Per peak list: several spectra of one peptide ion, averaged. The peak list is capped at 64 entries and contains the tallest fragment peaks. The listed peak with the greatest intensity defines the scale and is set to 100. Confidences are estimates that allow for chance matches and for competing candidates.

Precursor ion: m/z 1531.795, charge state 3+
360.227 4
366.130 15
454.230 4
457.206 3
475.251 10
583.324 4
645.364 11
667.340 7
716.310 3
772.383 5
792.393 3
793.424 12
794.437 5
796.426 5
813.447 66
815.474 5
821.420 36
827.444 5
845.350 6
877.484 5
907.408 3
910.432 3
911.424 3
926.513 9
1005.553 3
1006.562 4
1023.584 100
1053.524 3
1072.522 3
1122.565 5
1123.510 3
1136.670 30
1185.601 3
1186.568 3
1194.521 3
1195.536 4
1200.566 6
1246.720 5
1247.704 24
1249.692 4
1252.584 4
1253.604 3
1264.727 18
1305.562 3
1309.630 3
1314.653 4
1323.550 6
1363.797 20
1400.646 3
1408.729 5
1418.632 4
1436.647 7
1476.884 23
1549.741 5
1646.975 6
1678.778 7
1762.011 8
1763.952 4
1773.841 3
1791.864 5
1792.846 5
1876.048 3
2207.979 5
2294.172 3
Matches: {"SYDLPETTSEAELLELIDALNADNTIDGILVQLPLPAGIDNVK": "almost certain"}
Modified residues: none
Bonds covered: 19 of 42
Order not shown by the fragments: S1-D3, L4-T8, S9-A11, I17-I26, G28-I29, P34-L35, P36-A37, G38-I39, N41-K43
Fragment assignments:
360.227 4 y3
366.130 15 b3
454.230 4 int. PAGID
457.206 3 none
475.251 10 y4
583.324 4 none
645.364 11 y6
667.340 7 none
716.310 3 none
772.383 5 none
792.393 3 none
793.424 12 none
794.437 5 none
796.426 5 y8-NH3
813.447 66 y8
815.474 5 y16-NH3++
821.420 36 none
827.444 5 none
845.350 6 none
877.484 5 none
907.408 3 b8
910.432 3 none
911.424 3 none
926.513 9 none
1005.553 3 none
1006.562 4 y10-NH3
1023.584 100 y10
1053.524 3 none
1072.522 3 none
1122.565 5 none
1123.510 3 none
1136.670 30 y11
1185.601 3 none
1186.568 3 none
1194.521 3 b11
1195.536 4 b11 iso1
1200.566 6 none
1246.720 5 y12-H2O
1247.704 24 y12-NH3
1249.692 4 none
1252.584 4 none
1253.604 3 none
1264.727 18 y12
1305.562 3 b12-H2O
1309.630 3 none
1314.653 4 none
1323.550 6 b12
1363.797 20 y13
1400.646 3 none
1408.729 5 none
1418.632 4 b13-H2O
1436.647 7 b13
1476.884 23 y14
1549.741 5 b14
1646.975 6 y16
1678.778 7 b15
1762.011 8 y17
1763.952 4 none
1773.841 3 b16-H2O
1791.864 5 b16
1792.846 5 b16 iso1
1876.048 3 none
2207.979 5 none
2294.172 3 none

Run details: Organism(s): Escherichia coli. Ions fragmented via HCD.